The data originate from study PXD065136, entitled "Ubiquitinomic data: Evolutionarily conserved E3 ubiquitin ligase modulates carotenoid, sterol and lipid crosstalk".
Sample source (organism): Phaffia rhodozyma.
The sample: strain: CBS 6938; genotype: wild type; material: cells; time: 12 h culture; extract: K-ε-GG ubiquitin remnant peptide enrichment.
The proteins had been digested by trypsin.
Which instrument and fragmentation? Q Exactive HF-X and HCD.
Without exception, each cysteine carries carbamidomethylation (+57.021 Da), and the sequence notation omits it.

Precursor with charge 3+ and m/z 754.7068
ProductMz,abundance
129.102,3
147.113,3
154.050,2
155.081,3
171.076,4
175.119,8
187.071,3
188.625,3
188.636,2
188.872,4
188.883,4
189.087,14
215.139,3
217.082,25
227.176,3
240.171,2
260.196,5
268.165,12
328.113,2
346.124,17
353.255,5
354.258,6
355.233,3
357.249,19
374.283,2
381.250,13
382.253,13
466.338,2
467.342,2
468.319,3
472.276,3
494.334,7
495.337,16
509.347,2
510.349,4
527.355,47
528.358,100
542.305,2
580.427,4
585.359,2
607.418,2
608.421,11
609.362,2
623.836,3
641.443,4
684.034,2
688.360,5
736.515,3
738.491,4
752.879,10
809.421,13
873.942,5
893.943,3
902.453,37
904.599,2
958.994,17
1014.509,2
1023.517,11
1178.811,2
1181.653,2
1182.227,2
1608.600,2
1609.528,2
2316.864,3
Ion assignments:
| m/z | ion |
|---|---|
| 175.119 | y1 |
| 189.087 | a2 |
| 217.082 | b2 |
| 328.113 | b3-18 |
| 346.124 | b3 |
| 542.305 | y8(2+) |
| 623.836 | y9(2+) |
| 688.360 | y10(2+) |
| 752.879 | y11(2+) |
| 809.421 | y12(2+) |
| 873.942 | y13(2+) |
| 893.943 | y14-17(2+) |
| 902.453 | y14(2+) |
| 958.994 | y15(2+) |
| 1014.509 | y16-18(2+) |
| 1023.517 | y16(2+) |
Call: SEELGELEEYGEK(gg)RPINR (0.99)
Modified residues: a diglycine remnant of ubiquitin on K13; Formula: C95H152N28O36; Intensity explained: 33%; Bonds covered: 10 of 17; Source protein: Xanthine uracil permease (A0A0F7SNW9); Position in protein: 71-88; Organism: Phaffia rhodozyma; Precursor neutral mass: 2261.099 Da; Order taken from the database: S1-E2, G11-N17